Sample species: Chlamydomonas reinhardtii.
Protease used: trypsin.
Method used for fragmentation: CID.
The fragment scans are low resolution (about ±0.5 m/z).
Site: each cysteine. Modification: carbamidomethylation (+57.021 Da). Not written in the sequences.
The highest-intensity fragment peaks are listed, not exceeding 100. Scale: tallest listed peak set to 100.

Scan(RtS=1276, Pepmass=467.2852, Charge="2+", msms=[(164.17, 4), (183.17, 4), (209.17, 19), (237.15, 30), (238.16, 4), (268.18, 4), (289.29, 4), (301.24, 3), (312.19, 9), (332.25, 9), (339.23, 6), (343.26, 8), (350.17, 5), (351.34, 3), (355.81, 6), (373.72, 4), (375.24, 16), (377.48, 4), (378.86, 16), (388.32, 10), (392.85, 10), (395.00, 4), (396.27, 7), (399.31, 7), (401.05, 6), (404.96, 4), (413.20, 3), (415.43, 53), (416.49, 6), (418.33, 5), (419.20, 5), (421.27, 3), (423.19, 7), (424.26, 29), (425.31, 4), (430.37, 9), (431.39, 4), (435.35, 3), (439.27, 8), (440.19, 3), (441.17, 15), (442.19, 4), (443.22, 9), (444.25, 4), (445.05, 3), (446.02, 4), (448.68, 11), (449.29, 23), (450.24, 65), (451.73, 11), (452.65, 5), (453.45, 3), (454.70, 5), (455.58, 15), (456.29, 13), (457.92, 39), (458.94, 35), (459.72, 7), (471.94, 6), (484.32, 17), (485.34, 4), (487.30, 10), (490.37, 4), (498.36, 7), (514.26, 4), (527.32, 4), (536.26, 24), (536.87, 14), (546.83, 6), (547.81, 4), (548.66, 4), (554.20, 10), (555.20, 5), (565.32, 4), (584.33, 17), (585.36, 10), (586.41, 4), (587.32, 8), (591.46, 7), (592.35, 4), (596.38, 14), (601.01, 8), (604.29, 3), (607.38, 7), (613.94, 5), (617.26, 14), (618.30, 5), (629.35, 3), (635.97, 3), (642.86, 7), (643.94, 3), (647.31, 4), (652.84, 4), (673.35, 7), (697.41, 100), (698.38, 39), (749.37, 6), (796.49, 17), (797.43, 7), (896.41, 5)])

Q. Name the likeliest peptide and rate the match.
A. HVLQLPAR
Confidence in the match: 0.99

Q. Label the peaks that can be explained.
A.
mz,ion
343.26,y3
456.29,y4
584.33,y5
697.41,y6
796.49,y7
237.15,b2
350.17,b3
439.27,y4-NH3
332.25,b3-H2O
209.17,a2
450.24,a4
457.92,parent-H2O^2
698.38,y6 iso1
797.43,y7 iso1

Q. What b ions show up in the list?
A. b2 and b3.

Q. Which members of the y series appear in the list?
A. y3, y4, y5, y6 and y7.

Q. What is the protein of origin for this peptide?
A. Uncharacterized protein (CHLRE_12g548350v5, A0A2K3D6E0), residues 79 to 86.

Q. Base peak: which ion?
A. Peak m/z 697.41 -> y6: the last 6 residues (LQLPAR), charge 1+.